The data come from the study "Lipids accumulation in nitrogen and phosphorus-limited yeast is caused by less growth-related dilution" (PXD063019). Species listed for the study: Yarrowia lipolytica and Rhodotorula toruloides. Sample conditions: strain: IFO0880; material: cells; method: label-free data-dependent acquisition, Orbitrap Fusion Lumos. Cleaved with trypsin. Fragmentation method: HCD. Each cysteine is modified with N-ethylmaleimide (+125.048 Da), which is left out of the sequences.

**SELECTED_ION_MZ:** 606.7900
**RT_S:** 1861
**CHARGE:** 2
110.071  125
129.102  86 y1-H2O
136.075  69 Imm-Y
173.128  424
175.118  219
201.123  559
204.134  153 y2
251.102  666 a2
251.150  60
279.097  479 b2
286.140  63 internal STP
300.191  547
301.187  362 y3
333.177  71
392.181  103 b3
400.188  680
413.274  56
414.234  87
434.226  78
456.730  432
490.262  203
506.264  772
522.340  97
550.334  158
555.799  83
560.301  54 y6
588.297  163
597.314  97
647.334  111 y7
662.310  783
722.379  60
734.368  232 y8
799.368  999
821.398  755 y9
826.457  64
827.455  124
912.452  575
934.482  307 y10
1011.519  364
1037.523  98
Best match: DYLSSSASTPGK - 0.99
Chemical formula: C51H81N13O21; Calculated mass: 1211.5670 Da; Precursor mass error: -1.3 ppm; Share of listed intensity explained: 30%